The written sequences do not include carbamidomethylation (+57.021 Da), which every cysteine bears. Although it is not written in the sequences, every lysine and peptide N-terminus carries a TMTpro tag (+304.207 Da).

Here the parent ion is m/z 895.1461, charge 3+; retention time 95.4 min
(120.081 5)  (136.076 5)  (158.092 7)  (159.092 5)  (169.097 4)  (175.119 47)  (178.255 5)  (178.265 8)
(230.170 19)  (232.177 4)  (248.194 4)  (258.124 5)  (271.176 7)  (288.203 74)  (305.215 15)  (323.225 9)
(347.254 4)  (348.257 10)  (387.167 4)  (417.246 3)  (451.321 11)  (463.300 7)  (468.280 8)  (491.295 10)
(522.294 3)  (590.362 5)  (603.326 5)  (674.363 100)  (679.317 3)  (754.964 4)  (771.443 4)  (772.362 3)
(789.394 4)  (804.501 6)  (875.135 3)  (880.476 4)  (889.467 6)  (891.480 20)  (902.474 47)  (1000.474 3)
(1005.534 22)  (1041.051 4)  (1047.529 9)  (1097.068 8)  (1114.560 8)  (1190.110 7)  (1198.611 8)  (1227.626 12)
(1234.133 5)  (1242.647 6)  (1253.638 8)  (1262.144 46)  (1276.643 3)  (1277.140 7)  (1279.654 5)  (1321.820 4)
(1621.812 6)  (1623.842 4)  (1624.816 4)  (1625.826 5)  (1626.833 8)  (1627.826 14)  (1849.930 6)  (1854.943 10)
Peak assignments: y5 (674.363) | y2 (288.203) | y1 (175.119) | y7 (902.474) | b11++ (1005.534) | b9++ (891.480) | cleaved tag (305.215) | b1 (491.295) | y14++ (1047.529) | y15++ (1097.068) | b14++ (1198.611) | y2-NH3 (271.176) | a1 (463.300) | b14-NH3++ (1190.110) | y1-NH3 (158.092) | prec-NH3+++ (889.467) | immonium F (120.081) | y4 (603.326) | immonium W (159.092) | b2 (590.362) | internal AW (258.124) | immonium Y (136.076) | b12++ (1041.051) | y6 (789.394) | internal AWE (387.167) | y6-NH3 (772.362) | y3 (417.246)
Possible identities:
* WVTYFNKPDIDAWELR and a sodium ion in place of a proton (+21.982 Da), position not fixed by the fragments 0.90
Source protein: Cytochrome c oxidase subunit 5A, mitochondrial (Cox5a, P12787); Position in protein: 52-67; Protein's organism: Mus musculus; Precursor neutral mass: 2682.416 Da

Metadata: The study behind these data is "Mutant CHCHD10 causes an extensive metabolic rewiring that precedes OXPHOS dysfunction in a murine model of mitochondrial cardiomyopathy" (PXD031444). Species sampled: Mus musculus. Experimental condition: material: heart. Enzyme: trypsin. Precursors were fragmented using HCD; instrument: Orbitrap Fusion Lumos.